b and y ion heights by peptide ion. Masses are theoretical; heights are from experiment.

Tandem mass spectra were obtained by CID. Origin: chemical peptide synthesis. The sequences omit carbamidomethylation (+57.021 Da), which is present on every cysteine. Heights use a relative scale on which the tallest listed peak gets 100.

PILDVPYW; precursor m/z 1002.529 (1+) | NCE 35
324.228 5 b3
368.160 4 y2
439.255 40 b4
465.213 55 y3
538.324 100 b5
564.282 7 y4
635.376 6 b6
679.309 2 y5
792.393 3 y6
798.440 31 b7
905.477 2 y7

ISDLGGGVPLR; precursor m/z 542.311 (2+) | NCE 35
175.119 2 y1
201.123 5 b2
288.203 1 y2
316.150 26 b3
384.740 2 y8^2
385.256 72 y3
429.234 20 b4
442.253 2 y9^2
484.324 8 y4
485.769 3 y10^2
486.256 17 b5
598.367 38 y6
600.299 5 b7
655.389 100 y7
699.367 40 b8
768.473 12 y8
883.500 22 y9
909.504 3 b10
970.532 7 y10

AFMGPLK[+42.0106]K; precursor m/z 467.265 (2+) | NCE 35
147.113 3 y1
219.113 40 b2
264.181 2 y4^2
317.218 3 y2
350.153 16 b3
358.212 65 y6^2
407.175 14 b4
431.746 11 y7^2
527.355 32 y4
584.377 89 y5
617.312 2 b6
715.417 100 y6
787.417 15 b7